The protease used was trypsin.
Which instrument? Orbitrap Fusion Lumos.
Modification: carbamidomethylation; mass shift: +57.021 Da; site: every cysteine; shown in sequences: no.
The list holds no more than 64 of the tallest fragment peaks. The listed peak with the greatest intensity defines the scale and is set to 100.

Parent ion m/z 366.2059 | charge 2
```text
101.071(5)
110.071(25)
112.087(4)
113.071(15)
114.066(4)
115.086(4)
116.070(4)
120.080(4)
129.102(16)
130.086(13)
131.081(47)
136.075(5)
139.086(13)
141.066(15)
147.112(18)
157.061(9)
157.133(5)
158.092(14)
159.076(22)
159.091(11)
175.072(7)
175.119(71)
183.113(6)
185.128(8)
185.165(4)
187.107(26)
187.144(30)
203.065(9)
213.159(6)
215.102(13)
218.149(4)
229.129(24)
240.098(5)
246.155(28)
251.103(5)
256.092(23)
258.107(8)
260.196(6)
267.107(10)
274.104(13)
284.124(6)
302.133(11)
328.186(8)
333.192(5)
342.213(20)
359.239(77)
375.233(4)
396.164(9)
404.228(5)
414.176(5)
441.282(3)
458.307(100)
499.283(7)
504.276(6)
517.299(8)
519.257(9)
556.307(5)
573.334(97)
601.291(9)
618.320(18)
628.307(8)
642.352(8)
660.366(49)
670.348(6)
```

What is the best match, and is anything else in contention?
  ASDVLAR | 0.99

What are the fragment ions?
175.119 = y1 | 246.155 = y2 | 359.239 = y3 | 458.307 = y4 | 573.334 = y5 | 660.366 = y6 | 159.076 = b2 | 274.104 = b3 | 158.092 = y1-17 | 229.129 = y2-17 | 342.213 = y3-17 | 441.282 = y4-17 | 556.307 = y5-17 | 642.352 = y6-18 | 141.066 = b2-18 | 256.092 = b3-18 | 131.081 = a2 | 157.133 = internal LA-28 | 175.072 = internal SD-28 | 185.128 = internal LA | 185.165 = internal VL-28 | 187.107 = internal DV-28 | 203.065 = internal SD | 213.159 = internal VL | 215.102 = internal DV | 284.124 = internal SDV-18 | 302.133 = internal SDV | 328.186 = internal DVL | 112.087 = immonium R-17